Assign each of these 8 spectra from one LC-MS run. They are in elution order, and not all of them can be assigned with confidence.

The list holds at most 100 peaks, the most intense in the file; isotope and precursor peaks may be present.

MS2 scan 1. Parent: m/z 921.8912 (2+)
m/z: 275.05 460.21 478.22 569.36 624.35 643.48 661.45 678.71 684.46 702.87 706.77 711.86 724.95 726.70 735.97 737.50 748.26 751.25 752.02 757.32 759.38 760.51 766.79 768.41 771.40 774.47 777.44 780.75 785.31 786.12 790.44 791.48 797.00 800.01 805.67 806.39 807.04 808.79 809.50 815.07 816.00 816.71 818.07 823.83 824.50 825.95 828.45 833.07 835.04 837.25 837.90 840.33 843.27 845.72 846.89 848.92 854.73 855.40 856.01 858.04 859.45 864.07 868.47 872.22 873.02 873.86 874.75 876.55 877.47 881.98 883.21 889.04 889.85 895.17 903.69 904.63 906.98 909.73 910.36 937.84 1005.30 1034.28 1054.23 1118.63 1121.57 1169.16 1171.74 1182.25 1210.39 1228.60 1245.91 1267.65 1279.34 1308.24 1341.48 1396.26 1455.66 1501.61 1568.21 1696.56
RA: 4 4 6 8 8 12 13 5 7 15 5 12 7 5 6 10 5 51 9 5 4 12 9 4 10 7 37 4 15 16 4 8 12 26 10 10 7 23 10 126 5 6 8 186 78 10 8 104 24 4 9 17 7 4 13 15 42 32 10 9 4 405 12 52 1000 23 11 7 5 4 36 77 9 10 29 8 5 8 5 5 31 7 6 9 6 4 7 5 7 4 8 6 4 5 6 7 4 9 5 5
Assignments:
m/z 751.25: y13++
m/z 835.04: y14++
m/z 460.21: b5-H3PO4+
m/z 800.01: b15-H3PO4++
m/z 873.02: prec-H3PO4++
Proposed peptide: SSS[+79.9663]SES[+79.9663]LSEKGSELKK
Confidence: outside chance
Also possible: SSS[+79.9663]SESLS[+79.9663]EKGSELKK, outside chance; SSS[+79.9663]SESLSEKGS[+79.9663]ELKK, outside chance; S[+79.9663]SSSES[+79.9663]LSEKGSELKK, outside chance
The doubt is over which residue is modified.

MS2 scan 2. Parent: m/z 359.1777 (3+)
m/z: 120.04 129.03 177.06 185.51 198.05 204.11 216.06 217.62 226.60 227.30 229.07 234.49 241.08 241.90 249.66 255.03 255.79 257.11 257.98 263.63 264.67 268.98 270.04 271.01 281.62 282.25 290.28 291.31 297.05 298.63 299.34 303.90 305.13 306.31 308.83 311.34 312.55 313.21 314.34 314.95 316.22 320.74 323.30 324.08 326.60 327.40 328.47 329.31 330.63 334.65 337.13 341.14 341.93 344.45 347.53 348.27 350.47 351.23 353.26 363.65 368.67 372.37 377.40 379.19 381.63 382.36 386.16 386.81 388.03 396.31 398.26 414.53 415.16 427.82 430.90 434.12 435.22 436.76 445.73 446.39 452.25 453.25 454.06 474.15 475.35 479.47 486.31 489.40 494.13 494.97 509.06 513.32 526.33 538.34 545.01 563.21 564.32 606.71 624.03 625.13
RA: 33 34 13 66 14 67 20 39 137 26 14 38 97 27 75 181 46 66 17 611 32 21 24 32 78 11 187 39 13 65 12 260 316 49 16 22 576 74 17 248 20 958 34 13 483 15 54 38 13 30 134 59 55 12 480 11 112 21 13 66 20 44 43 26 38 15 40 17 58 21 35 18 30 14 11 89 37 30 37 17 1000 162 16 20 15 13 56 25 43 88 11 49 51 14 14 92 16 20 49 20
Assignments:
m/z 204.11: y2+
m/z 305.13: y3+
m/z 452.25: y4+
m/z 226.60: y4++
m/z 347.53: y6++
m/z 494.97: y8++
m/z 312.55: b5++
m/z 563.21: y5-NH3+
m/z 398.26: b4-H3PO4+
m/z 526.33: b5-H3PO4+
m/z 263.63: b5-H3PO4++
m/z 303.90: b5-H2O++
m/z 337.13: b6-H3PO4++
m/z 326.60: prec-H3PO4+++
m/z 120.04: F immonium
m/z 453.25: y4+ 13C
m/z 564.32: y5-NH3+ 13C
Proposed peptide: SKS[+79.9663]LQFTGK
Confidence: secure
Also possible: nothing close
Modifications: phosphorylation on S3
Explained intensity: 52%
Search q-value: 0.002
Species: Mus musculus

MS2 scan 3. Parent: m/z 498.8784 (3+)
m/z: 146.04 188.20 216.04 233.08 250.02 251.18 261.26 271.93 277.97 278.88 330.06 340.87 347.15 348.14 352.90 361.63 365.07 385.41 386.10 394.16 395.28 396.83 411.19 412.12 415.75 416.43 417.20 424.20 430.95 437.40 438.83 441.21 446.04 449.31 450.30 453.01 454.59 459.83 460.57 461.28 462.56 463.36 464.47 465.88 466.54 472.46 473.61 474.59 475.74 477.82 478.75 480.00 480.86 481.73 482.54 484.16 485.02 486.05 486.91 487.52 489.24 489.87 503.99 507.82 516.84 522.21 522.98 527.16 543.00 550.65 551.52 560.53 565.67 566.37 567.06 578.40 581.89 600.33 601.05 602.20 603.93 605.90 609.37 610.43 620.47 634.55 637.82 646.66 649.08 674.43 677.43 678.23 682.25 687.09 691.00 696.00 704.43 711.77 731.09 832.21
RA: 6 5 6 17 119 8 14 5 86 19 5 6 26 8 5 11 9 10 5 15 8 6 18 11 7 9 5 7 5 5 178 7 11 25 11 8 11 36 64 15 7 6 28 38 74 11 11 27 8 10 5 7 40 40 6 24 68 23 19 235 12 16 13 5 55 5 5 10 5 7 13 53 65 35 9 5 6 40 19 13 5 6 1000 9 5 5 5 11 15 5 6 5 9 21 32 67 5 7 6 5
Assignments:
m/z 438.83: y7++
m/z 565.67: y9++
m/z 609.37: y10++
m/z 691.00: y11++
m/z 277.97: b2+
m/z 487.52: b8++
m/z 516.84: y9-H3PO4++
m/z 560.53: y10-H3PO4++
m/z 600.33: y10-H2O++
m/z 347.15: b3-H2O+
m/z 250.02: a2+
Proposed peptide: NYSSS[+79.9663]PPC[+57.0215]HLPR
Confidence: favoured
Also possible: NYSS[+79.9663]SPPC[+57.0215]HLPR, outside chance
The doubt is over which residue is modified.
Species: Mus musculus

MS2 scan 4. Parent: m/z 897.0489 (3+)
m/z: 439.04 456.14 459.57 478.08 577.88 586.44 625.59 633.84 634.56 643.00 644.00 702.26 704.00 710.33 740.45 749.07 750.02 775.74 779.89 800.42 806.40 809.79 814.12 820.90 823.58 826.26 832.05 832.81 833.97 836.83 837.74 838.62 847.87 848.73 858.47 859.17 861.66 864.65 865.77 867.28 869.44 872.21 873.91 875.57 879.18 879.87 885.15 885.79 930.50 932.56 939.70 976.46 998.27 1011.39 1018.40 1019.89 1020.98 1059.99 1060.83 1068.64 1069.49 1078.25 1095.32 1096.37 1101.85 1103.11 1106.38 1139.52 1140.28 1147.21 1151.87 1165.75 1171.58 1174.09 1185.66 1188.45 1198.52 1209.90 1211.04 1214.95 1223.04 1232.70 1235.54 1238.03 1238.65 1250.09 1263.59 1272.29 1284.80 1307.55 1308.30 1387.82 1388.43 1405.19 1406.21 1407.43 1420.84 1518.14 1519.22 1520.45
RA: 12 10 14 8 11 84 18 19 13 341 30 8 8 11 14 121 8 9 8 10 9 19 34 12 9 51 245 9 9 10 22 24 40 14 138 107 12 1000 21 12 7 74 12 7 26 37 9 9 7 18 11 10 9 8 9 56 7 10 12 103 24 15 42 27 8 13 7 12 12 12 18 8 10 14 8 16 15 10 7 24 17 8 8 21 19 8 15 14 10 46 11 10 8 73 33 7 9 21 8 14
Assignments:
m/z 586.44: y11++
m/z 643.00: y12++
m/z 749.07: y14++
m/z 832.05: y15++
m/z 1068.64: y19++
m/z 1095.32: b10-H3PO4+
m/z 1307.55: b12-H3PO4+
m/z 864.65: prec-H3PO4+++
m/z 1096.37: b10-H3PO4+ 13C
Proposed peptide: SKGNS[+79.9663]PSC[+57.0215]QS[+79.9663]PDLPGINRGEETAK
Confidence: favoured
Also possible: SKGNS[+79.9663]PS[+79.9663]C[+57.0215]QSPDLPGINRGEETAK, outside chance
The doubt is over which residue is modified.

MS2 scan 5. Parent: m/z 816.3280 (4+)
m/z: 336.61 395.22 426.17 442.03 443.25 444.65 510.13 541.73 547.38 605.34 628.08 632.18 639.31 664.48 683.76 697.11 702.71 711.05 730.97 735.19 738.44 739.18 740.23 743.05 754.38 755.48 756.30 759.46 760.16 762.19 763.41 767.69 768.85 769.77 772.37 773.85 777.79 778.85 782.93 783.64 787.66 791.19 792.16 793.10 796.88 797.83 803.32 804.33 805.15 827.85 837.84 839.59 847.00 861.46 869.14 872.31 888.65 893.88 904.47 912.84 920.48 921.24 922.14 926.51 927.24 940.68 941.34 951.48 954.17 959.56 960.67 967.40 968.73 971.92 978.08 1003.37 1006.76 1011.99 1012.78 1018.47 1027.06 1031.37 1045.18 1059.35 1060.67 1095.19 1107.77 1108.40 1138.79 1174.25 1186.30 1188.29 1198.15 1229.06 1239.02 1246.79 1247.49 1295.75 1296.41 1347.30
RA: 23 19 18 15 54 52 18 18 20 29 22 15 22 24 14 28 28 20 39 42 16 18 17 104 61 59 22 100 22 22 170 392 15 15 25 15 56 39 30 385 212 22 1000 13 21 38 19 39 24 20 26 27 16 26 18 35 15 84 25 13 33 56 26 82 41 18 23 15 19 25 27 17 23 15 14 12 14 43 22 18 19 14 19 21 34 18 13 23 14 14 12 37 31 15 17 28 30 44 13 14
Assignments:
m/z 759.46: y7+
m/z 920.48: y17++
m/z 772.37: b7-H3PO4+
m/z 792.16: prec-H3PO4++++
Proposed peptide: EMET[+79.9663]DALM[+15.9949]TSM[+15.9949]ASGLETEC[+57.0215]C[+57.0215]SGSIDSPLK
Confidence: favoured
Also possible: EM[+15.9949]ETDALMTSM[+15.9949]ASGLETEC[+57.0215]C[+57.0215]S[+79.9663]GSIDSPLK, outside chance
The doubt is over which residue is modified.

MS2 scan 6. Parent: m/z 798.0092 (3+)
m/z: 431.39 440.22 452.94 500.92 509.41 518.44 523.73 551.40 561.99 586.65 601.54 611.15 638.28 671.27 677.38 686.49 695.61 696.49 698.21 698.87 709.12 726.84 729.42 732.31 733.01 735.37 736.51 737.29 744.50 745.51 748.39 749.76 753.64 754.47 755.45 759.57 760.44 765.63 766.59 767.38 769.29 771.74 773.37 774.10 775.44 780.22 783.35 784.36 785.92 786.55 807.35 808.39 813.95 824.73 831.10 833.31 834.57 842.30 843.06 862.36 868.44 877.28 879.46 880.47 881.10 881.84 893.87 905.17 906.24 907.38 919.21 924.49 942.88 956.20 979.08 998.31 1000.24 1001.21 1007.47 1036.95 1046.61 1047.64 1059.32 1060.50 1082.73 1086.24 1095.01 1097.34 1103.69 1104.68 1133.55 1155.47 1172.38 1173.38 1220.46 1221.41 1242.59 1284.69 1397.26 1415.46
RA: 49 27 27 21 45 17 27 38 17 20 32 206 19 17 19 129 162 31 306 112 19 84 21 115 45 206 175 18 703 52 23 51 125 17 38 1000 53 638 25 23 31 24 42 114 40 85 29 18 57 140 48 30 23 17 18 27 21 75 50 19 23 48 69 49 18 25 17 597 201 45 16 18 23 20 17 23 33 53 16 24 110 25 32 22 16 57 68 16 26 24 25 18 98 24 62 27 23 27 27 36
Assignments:
m/z 551.40: y5+
m/z 879.46: y9+
m/z 1046.61: y10+
m/z 1133.55: y11+
m/z 1220.46: y12+
m/z 744.50: y15++
m/z 905.17: b8+
m/z 1059.32: b10+
m/z 1172.38: b11+
m/z 1095.01: b21++
m/z 735.37: y15-H2O++
m/z 807.35: b8-H3PO4+
m/z 1415.46: b14-H3PO4+
m/z 611.15: b6-H3PO4+ or y12++
m/z 765.63: prec-H3PO4+++
m/z 808.39: b8-H3PO4+ 13C
m/z 880.47: y9+ 13C
m/z 906.24: b8+ 13C
m/z 1047.64: y10+ 13C
m/z 1060.50: b10+ 13C
m/z 1173.38: b11+ 13C
m/z 1221.41: y12+ 13C
Proposed peptide: [-17.0265]-QGGRC[+57.0215]S[+79.9663]PVPGLSSS[+79.9663]PSGSPLHGK
Confidence: favoured
Also possible: [-17.0265]-QGGRC[+57.0215]S[+79.9663]PVPGLSSSPSGS[+79.9663]PLHGK, outside chance
The doubt is over which residue is modified.
Species: Mus musculus

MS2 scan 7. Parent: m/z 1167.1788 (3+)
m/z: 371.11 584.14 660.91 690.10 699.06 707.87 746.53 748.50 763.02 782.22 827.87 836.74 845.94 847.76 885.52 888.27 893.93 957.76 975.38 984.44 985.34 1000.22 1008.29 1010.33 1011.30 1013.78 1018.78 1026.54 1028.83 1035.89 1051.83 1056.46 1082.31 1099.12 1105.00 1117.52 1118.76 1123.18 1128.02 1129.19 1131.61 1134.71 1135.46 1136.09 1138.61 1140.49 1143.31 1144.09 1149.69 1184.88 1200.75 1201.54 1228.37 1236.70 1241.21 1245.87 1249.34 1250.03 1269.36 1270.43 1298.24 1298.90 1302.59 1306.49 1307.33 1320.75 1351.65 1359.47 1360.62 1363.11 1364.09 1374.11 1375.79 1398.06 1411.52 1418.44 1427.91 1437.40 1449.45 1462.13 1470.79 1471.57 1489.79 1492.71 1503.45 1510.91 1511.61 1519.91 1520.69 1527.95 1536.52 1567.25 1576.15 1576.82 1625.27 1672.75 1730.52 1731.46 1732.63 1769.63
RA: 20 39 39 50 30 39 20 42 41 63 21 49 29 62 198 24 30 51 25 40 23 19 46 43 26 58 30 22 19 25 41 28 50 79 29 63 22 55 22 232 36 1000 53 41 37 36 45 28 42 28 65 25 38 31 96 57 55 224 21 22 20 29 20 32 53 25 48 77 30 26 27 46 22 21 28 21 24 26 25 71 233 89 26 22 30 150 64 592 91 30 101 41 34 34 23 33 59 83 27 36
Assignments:
m/z 782.22: y6+
m/z 1010.33: y8+
m/z 1769.63: y15+
m/z 885.52: y15++
m/z 1250.03: y21++
m/z 1306.49: y22++
m/z 1363.11: y23++
m/z 1519.91: y26++
m/z 888.27: b8+
m/z 1730.52: b15+
m/z 1051.83: b18++
m/z 1359.47: b24++
m/z 893.93: y16-H3PO4++
m/z 1082.31: b10-NH3+
m/z 1536.52: b27-H3PO4++
m/z 1241.21: b11-H2O+ or y21-NH3++
m/z 1470.79: y26-H3PO4++ or y25++
m/z 1510.91: y26-H2O++ or y26-NH3++
m/z 1134.71: prec-H3PO4+++
m/z 1011.30: y8+ 13C
Proposed peptide: STC[+57.0215]LPSELNPC[+57.0215]NQNDFKPTNGDIDRQS[+79.9663]PSK
Confidence: favoured
Also possible: STC[+57.0215]LPSELNPC[+57.0215]NQNDFKPTNGDIDRQSPS[+79.9663]K, outside chance
The doubt is over which residue is modified.
Species: Mus musculus

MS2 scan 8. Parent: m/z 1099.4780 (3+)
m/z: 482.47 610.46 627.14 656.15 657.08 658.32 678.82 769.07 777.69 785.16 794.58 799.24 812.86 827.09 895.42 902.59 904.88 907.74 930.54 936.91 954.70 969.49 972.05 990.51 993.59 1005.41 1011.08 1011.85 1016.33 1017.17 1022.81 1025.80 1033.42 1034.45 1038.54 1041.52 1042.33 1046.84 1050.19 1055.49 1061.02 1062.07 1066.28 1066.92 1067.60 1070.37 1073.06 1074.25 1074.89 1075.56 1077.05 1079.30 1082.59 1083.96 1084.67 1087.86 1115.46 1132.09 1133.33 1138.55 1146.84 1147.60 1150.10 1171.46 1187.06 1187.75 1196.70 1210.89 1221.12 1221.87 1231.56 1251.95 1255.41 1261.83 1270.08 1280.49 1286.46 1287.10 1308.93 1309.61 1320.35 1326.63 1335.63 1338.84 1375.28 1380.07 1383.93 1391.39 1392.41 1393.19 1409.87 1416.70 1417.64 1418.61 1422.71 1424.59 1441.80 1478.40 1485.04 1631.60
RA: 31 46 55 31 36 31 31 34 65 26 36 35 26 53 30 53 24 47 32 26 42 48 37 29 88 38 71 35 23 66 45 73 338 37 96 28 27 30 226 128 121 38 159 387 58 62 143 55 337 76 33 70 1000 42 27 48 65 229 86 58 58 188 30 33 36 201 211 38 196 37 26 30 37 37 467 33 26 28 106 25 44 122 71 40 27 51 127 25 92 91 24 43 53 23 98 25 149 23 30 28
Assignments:
m/z 969.49: y16++
m/z 1082.59: y18++
m/z 1132.09: y19++
m/z 1196.70: y20++
m/z 1270.08: y21++
m/z 1326.63: y22++
m/z 1441.80: y24++
m/z 1147.60: y20-H3PO4++
m/z 1187.75: y20-H2O++
m/z 1221.12: y21-H3PO4++
m/z 1115.46: b11-H2O+
m/z 1383.93: y23++ or b25-H2O++
m/z 1066.92: prec-H3PO4+++
Proposed peptide: ASAGQDDIFEVPESVVSDMEEERS[+79.9663]PSHLR
Confidence: uncertain
Also possible: ASAGQDDIFEVPESVVS[+79.9663]DMEEERSPSHLR, outside chance; ASAGQDDIFEVPESVVSDMEEERSPS[+79.9663]HLR, outside chance
The doubt is over which residue is modified.
Species: Mus musculus

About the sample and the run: The sample was obtained from Mus musculus. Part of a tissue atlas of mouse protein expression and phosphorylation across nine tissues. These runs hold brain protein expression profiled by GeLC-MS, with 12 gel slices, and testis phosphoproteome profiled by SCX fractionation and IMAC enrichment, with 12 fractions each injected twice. Experimental condition: run type: fraction series; material: testis; extract: phosphopeptides, SCX-IMAC enrichment; fraction: 10. The proteins underwent trypsin digestion. Spectra were recorded on LTQ Orbitrap using CID fragmentation. Fragments were measured at unit resolution, so match them within 0.5 m/z.